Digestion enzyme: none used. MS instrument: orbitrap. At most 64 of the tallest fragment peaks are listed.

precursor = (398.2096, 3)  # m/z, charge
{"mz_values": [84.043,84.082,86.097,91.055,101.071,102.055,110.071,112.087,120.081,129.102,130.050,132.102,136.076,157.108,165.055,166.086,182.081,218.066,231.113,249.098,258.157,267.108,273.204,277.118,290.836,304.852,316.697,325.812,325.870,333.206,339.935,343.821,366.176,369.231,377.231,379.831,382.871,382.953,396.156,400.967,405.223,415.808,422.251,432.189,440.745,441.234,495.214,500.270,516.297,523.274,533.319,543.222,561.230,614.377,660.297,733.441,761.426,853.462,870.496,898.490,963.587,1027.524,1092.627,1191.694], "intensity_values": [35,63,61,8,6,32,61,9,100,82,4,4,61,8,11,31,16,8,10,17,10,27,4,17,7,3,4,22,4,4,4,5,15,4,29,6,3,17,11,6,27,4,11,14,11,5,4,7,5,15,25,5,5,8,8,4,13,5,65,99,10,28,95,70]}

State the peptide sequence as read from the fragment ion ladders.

Precursor m/z 398.2096, charge 3+, neutral mass 1191.607 Da.

y fragments, read from the C-terminus, starting with one water and one proton (19.018):
y1 166.086: +147.068 = F
y3 432.189: +266.103 = tentatively E + H, order unknown
y4 561.230: +129.041 = E
y5 660.297: +99.067 = V
Subtract the last y ion from the whole peptide (MH+): 532.32 = residues left unassigned

Reading the b ions from the N-terminus, with a proton (1.007) as the start:
b2 258.157: +257.150 = tentatively E + K, or R + T, order unknown
b3 405.223: +147.066 = F
b4 533.319: +128.096 = K
b6 761.426: +228.107 = tentatively D + L/I, or E + V, or M + P, order unknown
b7 898.490: +137.064 = H
b8 1027.524: +129.034 = E
Step from the last b ion to MH+ less water: 147.08 = F

What the steps support is [257.150]FKVEHEF; they leave the rest open.

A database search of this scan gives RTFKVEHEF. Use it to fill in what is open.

257.150: RT, 257.149 by calculation
Peptide mass: 1191.604 Da (calculated).

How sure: 99%
Ions assigned:
- imm. F, 120.081
- b7, 898.490
- a7, 870.496
- imm. K-NH3, 84.082
- imm. H, 110.071
- imm. E, 102.055
- y1, 166.086
- a3, 377.231
- b8, 1027.524
- b3, 405.223
- b4, 533.319
- y2-H2O, 277.118
- int. VEH, 366.176
- y3, 432.189
- b6, 761.426
- b7-H2O 2+, 440.745
- b2, 258.157
- imm. R-NH3, 112.087
- b5-H2O, 614.377
- y5, 660.297
- b4-NH3, 516.297
- y4-H2O, 543.222
- b7-NH3 2+, 441.234
- y4, 561.230
- b5 2+, 316.697